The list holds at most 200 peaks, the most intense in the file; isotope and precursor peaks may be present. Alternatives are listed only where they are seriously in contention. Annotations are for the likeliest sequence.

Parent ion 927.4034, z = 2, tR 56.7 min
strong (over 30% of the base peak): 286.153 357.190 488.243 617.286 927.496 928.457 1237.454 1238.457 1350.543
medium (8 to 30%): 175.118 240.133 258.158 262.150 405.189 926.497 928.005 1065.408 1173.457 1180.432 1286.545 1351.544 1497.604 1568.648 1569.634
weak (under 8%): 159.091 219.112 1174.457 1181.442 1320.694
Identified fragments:
175.118: y1 +R
262.150: y2 +S
488.243: y4 +PE
617.286: y5 +E
1065.408: y9
1180.432: y10 +D
1237.454: y11 +G
1350.543: y12 +L
1497.604: y13 +F
1568.648: y14 +A
286.153: b2 +VW
357.190: b3 +A
1173.457: y11-64
1286.545: y12-64
258.158: a2
219.112: int. AF
405.189: int. WAF
159.091: W immonium
1174.457: y11-64 13C
1181.442: y10 13C
1238.457: y11 13C
1351.544: y12 13C
Peptide call: VWAFLGDGEM(ox)DEPESR (99%)
Chemical formula: C80H116N20O29S
Calculated monoisotopic mass: 1852.7938 Da
Explained intensity: 81%
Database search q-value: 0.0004
Precursor neutral mass: 1852.792 Da
Residues the ladder does not order: V1-W2, G8-D11, P13-E14

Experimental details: Experimental condition: organism: Homo sapiens; material: dental calculus (ancient). Enzyme used for proteolysis: trypsin. These spectra were measured on Q Exactive HF.